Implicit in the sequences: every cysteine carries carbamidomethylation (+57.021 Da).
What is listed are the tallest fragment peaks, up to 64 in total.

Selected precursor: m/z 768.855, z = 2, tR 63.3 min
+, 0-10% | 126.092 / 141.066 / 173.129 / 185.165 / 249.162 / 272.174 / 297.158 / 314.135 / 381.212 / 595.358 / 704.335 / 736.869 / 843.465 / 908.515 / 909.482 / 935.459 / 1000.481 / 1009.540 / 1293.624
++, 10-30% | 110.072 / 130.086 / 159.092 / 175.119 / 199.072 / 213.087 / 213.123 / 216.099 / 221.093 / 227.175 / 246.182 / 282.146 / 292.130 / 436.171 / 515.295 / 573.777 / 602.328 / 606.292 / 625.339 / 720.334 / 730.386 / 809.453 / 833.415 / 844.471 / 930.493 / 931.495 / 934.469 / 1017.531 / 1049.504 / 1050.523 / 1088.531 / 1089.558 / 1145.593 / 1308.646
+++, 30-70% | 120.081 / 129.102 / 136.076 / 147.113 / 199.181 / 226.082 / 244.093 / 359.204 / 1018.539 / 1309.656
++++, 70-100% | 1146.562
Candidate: ENFPDTLNCAEVK
Certainty: 99%
Elemental formula: C65H101N17O24S; Calculated monoisotopic mass: 1535.6926 Da; From protein: Kallikrein-8 (KLK8, O60259); Measured neutral mass: 1535.695 Da; Order taken from the database: C9-E11
Identified fragments:
  1146.562 y10
  120.081 imm. F
  244.093 b2
  129.102 y1-H2O
  226.082 b2-H2O
  147.113 y1
  1049.504 y9
  720.334 y6
  130.086 y1-NH3
  934.469 y8
  573.777 y10++
  833.415 y7
  246.182 y2
  216.099 a2
  606.292 y5
  314.135 internal-PDT
  704.335 y12++
  1293.624 y11

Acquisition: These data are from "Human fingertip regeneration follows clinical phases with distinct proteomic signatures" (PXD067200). organism=Homo sapiens. Recorded for this sample: material: wound fluid; clinical group: fingertip amputation wound; treatment: silicone finger cap. Digestion protease: trypsin. Measurements were performed with Q Exactive HF as the instrument.